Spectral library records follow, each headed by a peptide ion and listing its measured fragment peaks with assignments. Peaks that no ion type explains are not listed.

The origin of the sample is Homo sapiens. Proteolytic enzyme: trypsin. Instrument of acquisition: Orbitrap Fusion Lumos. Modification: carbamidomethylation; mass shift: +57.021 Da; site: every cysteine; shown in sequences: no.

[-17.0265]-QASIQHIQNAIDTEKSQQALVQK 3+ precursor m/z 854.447
901.501 100% "y8"; 1074.523 94% "b10"; 648.306 82% "b6"; 258.144 73% "y2-NH3"; 275.170 69% "y2";
1187.605 59% "b11"; 1003.485 59% "b9"; 1302.632 56% "b12"; 889.439 52% "b8"; 761.390 50% "b7";
849.107 48% "parent-NH3 3+ isotope"; 257.160 45% "y2-H2O"; 1532.725 43% "b14"; 1374.712 42% "y12"; 537.767 41% "b10 2+";
374.238 38% "y3"; 355.196 34% "a4"; 502.247 30% "b9 2+"; 1026.038 30% "y18 2+"; 515.307 28% "y9 2+";
1029.597 28% "y9"; 487.326 20% "y4"; 383.189 19% "b4"; 686.423 19% "y6"; 620.313 19% "a6";
1357.693 18% "y12-NH3"; 848.777 17% "parent-NH3 3+"; 1259.674 17% "y11"
Certainty: 99%

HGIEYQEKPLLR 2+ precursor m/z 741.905
195.087 100% "b2"; 1175.640 92% "y9"; 1345.745 83% "y11"; 732.895 82% "parent-H2O 2+"; 1046.600 74% "y8";
1288.722 51% "y10"; 308.171 49% "b3"; 673.378 46% "y11 2+"; 498.340 45% "y4"; 626.433 41% "y5";
883.534 39% "y7"; 258.144 37% "int. EK"; 755.477 34% "y6"; 437.213 34% "b4"; 175.118 24% "y1";
290.160 19% "b3-H2O"; 600.279 19% "b5"; 857.379 18% "b7"; 985.472 18% "b8"; 728.342 17% "b6";
644.868 13% "y10 2+"; 588.324 11% "y9 2+"
Certainty: 99%